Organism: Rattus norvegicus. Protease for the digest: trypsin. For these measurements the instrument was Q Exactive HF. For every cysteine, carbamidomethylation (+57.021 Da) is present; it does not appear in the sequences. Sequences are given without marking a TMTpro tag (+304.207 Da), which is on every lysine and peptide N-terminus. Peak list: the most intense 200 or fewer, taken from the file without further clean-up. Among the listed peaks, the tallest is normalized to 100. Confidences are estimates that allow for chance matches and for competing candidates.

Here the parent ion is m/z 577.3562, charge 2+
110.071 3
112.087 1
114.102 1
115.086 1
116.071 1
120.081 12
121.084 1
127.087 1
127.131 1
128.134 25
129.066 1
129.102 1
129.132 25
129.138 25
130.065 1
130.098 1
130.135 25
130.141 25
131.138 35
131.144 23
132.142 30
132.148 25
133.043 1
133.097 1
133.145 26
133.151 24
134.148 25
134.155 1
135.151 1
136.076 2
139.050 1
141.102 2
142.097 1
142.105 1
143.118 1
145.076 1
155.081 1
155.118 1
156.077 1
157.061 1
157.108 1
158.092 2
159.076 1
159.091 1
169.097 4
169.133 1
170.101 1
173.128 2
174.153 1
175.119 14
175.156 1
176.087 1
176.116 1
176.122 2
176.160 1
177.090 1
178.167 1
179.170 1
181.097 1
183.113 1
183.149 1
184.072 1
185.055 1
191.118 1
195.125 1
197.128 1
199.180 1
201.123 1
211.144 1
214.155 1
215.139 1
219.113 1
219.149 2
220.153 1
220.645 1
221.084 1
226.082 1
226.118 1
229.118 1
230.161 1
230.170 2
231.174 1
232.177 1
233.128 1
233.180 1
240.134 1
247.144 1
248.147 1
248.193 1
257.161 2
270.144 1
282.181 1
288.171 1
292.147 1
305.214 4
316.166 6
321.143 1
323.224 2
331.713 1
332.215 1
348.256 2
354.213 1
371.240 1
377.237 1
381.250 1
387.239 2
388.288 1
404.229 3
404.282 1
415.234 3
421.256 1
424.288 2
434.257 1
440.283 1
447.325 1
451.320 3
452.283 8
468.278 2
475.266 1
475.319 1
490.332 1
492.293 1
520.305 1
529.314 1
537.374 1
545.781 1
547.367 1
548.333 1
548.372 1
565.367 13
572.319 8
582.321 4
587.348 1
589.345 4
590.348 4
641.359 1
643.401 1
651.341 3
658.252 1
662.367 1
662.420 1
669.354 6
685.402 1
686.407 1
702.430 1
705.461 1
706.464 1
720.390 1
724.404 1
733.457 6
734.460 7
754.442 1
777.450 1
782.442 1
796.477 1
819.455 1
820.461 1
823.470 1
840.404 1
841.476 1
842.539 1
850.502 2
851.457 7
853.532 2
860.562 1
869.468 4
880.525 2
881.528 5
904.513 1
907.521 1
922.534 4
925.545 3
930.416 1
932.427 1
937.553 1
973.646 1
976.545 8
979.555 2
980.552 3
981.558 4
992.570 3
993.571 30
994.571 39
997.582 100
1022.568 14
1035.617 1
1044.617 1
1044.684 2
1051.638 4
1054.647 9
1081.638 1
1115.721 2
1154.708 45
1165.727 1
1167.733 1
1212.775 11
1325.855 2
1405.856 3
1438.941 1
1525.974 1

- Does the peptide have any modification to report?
  Nope.

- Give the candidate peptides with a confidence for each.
  #1 FLPAFVR (0.99)

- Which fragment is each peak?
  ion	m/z
imm R-NH3	112.09
imm F	120.08
imm F 13C	121.08
reporter ion	127.13
reporter ion	128.13
reporter ion	129.13
reporter ion	129.14
reporter ion	130.14
reporter ion	130.14
reporter ion	131.14
reporter ion	131.14
reporter ion	132.14
reporter ion	132.15
reporter ion	133.15
reporter ion	133.15
reporter ion	134.15
reporter ion	134.16
reporter ion	135.15
y1-H2O	157.11
y1-NH3	158.09
y1	175.12
y2-NH3	257.16
whole tag	305.21
y3-NH3	404.23
y3	421.26
a1	424.29
b1	452.28
y4-NH3	475.27
y4	492.29
a2	537.37
b2	565.37
y5-NH3	572.32
y5	589.35
b3	662.42
y6-NH3	685.40
y6	702.43
a4	705.46
b4	733.46
b5	880.53

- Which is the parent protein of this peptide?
  Gfo/Idh/MocA-like oxidoreductase domain containing 1 (Gfod1, A0ABK0L8X2), residues 124 to 130; the same sequence is also encoded elsewhere (other genes: 2).

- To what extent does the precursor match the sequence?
  The m/z calculates to 577.3563, so the error is -0.1 ppm.

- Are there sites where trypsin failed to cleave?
  No site was missed.